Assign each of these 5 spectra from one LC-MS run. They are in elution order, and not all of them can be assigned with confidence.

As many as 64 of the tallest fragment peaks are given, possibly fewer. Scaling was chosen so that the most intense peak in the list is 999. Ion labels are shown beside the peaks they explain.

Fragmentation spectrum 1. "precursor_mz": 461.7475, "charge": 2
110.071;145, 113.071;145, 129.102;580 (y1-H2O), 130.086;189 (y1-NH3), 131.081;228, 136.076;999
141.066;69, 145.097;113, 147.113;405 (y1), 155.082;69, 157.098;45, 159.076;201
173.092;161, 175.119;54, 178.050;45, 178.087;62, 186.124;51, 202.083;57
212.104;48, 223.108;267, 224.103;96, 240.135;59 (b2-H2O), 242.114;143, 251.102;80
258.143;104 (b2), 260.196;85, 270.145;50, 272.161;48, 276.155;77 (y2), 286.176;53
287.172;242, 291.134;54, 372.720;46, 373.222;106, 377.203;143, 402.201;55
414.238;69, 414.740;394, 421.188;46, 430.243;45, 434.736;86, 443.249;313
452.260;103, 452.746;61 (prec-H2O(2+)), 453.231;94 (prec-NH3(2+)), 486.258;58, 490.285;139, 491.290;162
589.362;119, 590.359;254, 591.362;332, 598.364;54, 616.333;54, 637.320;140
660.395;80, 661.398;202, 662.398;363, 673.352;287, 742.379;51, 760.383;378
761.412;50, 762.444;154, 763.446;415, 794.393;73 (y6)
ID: KEEFIEK
Conf.: 0.40
Next best: KLFEEEK (0.20)
More than one peptide fits the precursor and some of the fragments.
Neutral mass: 921.480 Da

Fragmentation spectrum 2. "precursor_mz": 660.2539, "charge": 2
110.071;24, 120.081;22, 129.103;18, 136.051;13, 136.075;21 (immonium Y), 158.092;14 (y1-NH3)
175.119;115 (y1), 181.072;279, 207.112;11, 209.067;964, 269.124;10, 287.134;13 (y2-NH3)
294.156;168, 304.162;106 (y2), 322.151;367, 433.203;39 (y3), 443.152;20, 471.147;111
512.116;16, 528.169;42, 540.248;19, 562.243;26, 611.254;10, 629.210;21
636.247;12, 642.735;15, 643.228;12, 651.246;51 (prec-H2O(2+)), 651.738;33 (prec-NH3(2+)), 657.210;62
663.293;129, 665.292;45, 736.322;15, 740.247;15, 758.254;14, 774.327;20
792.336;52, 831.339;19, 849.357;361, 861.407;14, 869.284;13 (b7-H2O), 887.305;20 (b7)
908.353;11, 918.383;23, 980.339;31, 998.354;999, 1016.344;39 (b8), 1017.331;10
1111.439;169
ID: DSDTYRC(+45.99)EER
Conf.: 0.25
Next best: none close
Neutral mass: 1318.493 Da

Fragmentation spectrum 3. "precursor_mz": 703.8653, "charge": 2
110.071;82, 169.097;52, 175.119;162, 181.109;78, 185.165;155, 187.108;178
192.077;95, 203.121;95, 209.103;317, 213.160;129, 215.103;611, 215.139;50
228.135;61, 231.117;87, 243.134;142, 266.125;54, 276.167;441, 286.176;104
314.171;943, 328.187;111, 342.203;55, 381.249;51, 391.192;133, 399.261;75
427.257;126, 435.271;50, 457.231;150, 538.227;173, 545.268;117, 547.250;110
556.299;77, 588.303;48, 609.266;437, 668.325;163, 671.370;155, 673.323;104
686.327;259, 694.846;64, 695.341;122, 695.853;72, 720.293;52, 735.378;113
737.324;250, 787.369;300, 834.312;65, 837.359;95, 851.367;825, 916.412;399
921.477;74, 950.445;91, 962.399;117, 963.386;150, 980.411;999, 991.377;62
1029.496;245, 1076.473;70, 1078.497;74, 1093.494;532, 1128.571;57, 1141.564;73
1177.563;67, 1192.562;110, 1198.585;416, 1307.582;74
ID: no reliable match
Neutral mass: 1405.716 Da

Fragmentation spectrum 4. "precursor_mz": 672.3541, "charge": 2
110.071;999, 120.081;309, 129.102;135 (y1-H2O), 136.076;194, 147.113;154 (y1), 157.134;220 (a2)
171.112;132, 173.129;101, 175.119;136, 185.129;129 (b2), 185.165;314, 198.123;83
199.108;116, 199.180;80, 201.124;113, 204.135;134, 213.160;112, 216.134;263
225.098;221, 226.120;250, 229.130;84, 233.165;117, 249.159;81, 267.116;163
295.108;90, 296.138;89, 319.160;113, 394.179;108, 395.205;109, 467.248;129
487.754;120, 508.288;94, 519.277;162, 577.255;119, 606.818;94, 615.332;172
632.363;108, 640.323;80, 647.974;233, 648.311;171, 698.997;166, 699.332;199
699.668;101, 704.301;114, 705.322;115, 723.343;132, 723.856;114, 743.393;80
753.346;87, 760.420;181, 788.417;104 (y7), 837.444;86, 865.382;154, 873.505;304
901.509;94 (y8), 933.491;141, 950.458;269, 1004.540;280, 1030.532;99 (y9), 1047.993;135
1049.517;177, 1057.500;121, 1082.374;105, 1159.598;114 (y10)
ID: ALEELQEALAEK
Conf.: 0.75
Next best: none close
Neutral mass: 1342.694 Da

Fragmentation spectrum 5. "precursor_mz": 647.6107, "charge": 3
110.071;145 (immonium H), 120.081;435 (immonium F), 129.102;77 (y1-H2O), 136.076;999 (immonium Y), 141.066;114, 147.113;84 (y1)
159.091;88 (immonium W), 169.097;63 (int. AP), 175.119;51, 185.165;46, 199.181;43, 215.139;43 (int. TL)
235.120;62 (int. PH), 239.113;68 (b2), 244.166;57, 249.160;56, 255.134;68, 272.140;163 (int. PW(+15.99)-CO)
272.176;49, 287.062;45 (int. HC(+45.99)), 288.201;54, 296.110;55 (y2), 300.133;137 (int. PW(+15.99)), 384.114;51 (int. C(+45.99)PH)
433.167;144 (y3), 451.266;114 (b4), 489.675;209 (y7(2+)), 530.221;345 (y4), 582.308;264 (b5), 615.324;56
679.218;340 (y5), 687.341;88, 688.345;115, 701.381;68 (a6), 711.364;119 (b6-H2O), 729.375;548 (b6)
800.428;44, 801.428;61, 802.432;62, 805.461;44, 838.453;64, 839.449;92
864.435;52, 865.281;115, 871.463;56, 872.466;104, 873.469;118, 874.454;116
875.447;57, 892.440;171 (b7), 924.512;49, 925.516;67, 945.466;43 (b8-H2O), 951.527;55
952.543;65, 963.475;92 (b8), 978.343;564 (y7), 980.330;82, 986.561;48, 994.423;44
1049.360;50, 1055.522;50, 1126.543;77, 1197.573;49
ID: HTLVMFYAPW(+15.99)C(+45.99)PHC(+45.99)K
Conf.: 0.55
Next best: HTLVMFYAP(+15.99)WC(+45.99)PHC(+45.99)K (0.35)
Same sequence; the site is what is uncertain.
Neutral mass: 1939.810 Da

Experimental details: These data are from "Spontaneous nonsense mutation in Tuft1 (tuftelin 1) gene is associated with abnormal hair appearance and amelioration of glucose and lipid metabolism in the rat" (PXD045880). The origin of the sample is Rattus norvegicus. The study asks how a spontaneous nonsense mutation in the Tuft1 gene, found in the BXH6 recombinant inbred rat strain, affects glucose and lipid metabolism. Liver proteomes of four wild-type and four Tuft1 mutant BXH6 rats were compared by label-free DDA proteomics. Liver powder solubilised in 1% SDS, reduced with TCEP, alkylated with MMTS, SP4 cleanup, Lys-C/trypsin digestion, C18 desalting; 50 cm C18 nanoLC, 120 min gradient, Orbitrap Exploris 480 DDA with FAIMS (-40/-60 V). Sample details: strain: BXH6 recombinant inbred; material: liver; genotype: wild type. The proteins underwent trypsin digestion. The instrument was Orbitrap Exploris 480, and the fragmentation method was HCD.